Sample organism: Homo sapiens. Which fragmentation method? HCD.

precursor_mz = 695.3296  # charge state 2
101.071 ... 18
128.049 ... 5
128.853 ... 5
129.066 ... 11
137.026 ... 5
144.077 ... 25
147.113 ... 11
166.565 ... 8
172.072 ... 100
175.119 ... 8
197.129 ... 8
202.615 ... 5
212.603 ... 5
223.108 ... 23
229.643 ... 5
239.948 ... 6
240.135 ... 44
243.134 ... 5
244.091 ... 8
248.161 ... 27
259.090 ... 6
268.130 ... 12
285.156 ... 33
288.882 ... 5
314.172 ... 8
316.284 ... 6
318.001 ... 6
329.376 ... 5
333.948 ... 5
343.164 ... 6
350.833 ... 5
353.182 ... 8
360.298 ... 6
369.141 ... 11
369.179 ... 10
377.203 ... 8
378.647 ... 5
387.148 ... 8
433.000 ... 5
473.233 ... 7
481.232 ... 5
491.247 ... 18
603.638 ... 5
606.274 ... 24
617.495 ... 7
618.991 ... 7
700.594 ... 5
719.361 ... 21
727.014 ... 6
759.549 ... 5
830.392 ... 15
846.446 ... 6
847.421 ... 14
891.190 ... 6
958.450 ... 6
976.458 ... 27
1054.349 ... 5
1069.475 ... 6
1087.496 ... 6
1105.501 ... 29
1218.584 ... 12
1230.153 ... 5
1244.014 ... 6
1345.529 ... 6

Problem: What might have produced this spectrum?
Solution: {"(carb)-QLEEQLDNETK": "high"}

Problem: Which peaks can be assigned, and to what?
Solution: 101.071 is imm Q | 144.077 is a1 | 147.113 is y1 | 172.072 is b1 | 243.134 is internal LE | 244.091 is internal NE | 248.161 is y2 | 259.090 is internal EE | 268.130 is b2-NH3 | 285.156 is b2 | 343.164 is internal LDN | 369.141 is internal EEQ-H2O | 377.203 is y3 | 387.148 is internal EEQ | 473.233 is y4-H2O | 491.247 is y4 | 606.274 is y5 | 719.361 is y6 | 830.392 is y7-NH3 | 847.421 is y7 | 958.450 is y8-H2O | 976.458 is y8 | 1087.496 is y9-H2O | 1105.501 is y9 | 1218.584 is y10

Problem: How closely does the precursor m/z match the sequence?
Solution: Against the calculated m/z of 695.3283, the error is +1.9 ppm.

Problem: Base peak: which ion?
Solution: It is b1 at m/z 172.072: the first residue (Q), charge 1+.